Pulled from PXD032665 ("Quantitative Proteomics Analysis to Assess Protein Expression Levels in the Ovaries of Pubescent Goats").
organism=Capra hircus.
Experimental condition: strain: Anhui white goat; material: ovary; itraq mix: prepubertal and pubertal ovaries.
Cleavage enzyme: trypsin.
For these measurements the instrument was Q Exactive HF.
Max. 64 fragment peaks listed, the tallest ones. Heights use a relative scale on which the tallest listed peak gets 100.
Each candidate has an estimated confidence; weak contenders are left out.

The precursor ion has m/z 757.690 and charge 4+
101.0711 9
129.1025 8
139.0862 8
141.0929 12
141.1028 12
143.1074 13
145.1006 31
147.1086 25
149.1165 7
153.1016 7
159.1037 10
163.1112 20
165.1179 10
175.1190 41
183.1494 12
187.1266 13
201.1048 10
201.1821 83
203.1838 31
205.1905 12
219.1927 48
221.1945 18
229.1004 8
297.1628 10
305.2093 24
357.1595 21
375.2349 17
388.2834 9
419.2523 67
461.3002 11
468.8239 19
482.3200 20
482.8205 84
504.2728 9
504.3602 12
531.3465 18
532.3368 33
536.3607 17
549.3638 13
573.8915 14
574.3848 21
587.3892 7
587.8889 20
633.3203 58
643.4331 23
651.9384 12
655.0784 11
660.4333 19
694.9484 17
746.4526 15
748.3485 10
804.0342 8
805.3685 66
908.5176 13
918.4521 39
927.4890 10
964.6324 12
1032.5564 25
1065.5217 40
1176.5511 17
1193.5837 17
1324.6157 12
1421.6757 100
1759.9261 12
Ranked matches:
- [iTRAQ8plex]-NLK[iTRAQ8plex]PIK[iTRAQ8plex]PMQFLGDEETVR, 0.99
PTMs: an iTRAQ 8-plex tag on the N-terminus, an iTRAQ 8-plex tag on K3 and an iTRAQ 8-plex tag on K6 | Molecular formula: C115[13C]21H227N34[15N]3O37S | Intensity explained: 56% | Bond coverage: 16 of 17 | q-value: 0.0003 | Source protein: Phosphoglycerate mutase (PGAM1, A0A452FR97) | Order not shown by the fragments: T16-V17
Identified fragments:
y1: 175.12
y3: 375.23
y4: 504.27
y5: 633.32
y6: 748.35
y7: 805.37
y8: 918.45
y9: 1065.52
y10: 1193.58
y11: 1324.62
y12: 1421.68
y13^2+: 927.49
y15^2+: 1032.56
b1: 419.25
b2: 532.34
b3: 964.63
b3^2+: 482.82
b4^2+: 531.35
b5^2+: 587.89
b6^2+: 804.03
b6^3+: 536.36
b9^3+: 655.08
y10-17: 1176.55
PM-28 internal: 201.10
PM internal: 229.10
PMQ internal: 357.16
imm. Q: 101.07
intact tag: 305.21